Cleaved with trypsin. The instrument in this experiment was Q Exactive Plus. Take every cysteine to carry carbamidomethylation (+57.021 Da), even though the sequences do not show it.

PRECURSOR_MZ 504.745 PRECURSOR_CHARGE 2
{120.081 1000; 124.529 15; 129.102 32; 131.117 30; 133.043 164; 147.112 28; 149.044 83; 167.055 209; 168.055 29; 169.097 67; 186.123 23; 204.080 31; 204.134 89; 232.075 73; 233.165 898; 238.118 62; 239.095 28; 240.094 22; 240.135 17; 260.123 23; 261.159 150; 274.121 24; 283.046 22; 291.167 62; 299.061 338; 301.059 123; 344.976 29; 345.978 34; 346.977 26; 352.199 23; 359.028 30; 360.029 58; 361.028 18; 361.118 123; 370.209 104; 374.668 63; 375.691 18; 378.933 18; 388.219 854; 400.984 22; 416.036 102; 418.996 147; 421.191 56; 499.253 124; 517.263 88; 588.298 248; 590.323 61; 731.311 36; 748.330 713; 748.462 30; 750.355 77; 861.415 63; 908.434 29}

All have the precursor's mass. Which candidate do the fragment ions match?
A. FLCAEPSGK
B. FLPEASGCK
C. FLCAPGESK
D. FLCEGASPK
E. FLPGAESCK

FLCAEPSGK, candidate A. Count of matched b and y ions: 11 for A, 5 for B, 8 for C, 7 for D and 5 for E.

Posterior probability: 99%
Peak assignments: {"147.112": "y1", "204.134": "y2", "291.167": "y3", "388.219": "y4", "517.263": "y5", "588.298": "y6", "748.330": "y7", "374.668": "y7 2+", "861.415": "y8", "261.159": "b2", "421.191": "b3", "129.102": "y1-H2O", "186.123": "y2-H2O", "370.209": "y4-H2O", "499.253": "y5-H2O", "233.165": "a2", "204.080": "CA-CO internal", "232.075": "CA internal", "274.121": "LC internal", "361.118": "CAE internal", "120.081": "immonium F", "133.043": "immonium C(cam)"}